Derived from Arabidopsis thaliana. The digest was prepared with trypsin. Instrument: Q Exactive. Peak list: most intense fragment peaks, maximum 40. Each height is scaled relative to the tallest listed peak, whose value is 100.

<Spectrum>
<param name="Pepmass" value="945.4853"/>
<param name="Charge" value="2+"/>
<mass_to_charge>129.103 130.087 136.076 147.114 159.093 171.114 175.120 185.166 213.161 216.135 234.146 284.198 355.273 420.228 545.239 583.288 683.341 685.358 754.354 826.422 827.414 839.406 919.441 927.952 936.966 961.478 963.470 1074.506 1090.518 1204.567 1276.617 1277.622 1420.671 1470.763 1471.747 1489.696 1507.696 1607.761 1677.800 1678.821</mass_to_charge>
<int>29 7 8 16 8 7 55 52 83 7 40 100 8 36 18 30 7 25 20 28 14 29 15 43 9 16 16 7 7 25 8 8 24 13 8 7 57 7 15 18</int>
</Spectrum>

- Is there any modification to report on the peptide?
  Negative.

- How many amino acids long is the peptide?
  A total of 18 residues.

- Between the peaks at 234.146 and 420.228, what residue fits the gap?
  The observed gap, 186.082, agrees with the residue mass of tryptophan (W), 186.079.

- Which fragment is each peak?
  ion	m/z
y1-H2O	129.103
y1-NH3	130.087
Imm-Y	136.076
y1	147.114
Imm-W	159.093
internal AV	171.114
a2	185.166
b2	213.161
y2-H2O	216.135
y2	234.146
b3	284.198
y3	420.228
y4	583.288
y14++	754.354
y7	826.422
y16++	839.406
p-NH3++	936.966
y8	963.470
y9-NH3	1074.506
y11	1276.617
y11 isotope	1277.622
y13	1420.671
b15	1470.763
y14-H2O	1489.696
y14	1507.696
y16	1677.800

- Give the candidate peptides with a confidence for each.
  VIAVSGSGQQHGSVYWSK, high

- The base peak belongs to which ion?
  The signal at m/z 284.198 corresponds to b3, namely the first 3 residues (VIA), charge 1+.

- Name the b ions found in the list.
  b2, b3 and b15.

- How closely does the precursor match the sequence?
  The computed m/z is 945.4789; the error is therefore +6.8 ppm.

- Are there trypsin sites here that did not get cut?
  No, none.